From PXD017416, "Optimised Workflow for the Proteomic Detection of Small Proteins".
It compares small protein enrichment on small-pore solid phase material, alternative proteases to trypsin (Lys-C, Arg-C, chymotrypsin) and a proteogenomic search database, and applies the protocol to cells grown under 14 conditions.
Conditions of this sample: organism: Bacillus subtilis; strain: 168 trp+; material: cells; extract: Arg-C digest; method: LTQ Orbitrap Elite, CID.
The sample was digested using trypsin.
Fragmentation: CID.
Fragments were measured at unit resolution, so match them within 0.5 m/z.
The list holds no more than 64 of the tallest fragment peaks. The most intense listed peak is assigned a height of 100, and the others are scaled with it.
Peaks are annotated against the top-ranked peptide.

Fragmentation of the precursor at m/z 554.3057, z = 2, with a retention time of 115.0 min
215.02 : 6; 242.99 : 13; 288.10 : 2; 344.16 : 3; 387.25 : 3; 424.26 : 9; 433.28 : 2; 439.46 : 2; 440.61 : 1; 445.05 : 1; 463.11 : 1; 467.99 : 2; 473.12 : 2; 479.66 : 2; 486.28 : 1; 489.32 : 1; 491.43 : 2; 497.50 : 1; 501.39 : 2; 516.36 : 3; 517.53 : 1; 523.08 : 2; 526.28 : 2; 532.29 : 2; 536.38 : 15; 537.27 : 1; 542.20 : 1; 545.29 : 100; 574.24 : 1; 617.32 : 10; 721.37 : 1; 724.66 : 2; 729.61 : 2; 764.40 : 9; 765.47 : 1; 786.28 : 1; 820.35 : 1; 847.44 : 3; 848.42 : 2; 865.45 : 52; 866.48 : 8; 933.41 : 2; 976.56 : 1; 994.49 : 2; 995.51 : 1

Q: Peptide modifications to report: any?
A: No modifications to list.

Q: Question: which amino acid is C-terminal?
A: R, arginine.

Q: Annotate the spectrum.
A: 215.02 a2+, 242.99 b2+, 344.16 b3+, 387.25 y3+, 424.26 y7-H2O++, 473.12 b4-H2O+, 516.36 y4+, 517.53 y4+ M+1, 545.29 prec-H2O++, 617.32 y5+, 764.40 y6+, 765.47 y6+ M+1, 847.44 y7-H2O+, 865.45 y7+, 866.48 y7+ M+1, 933.41 b8+, 994.49 y8+, 995.51 y8+ M+1

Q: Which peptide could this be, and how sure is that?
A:
#1 IETFTEVLR (0.99)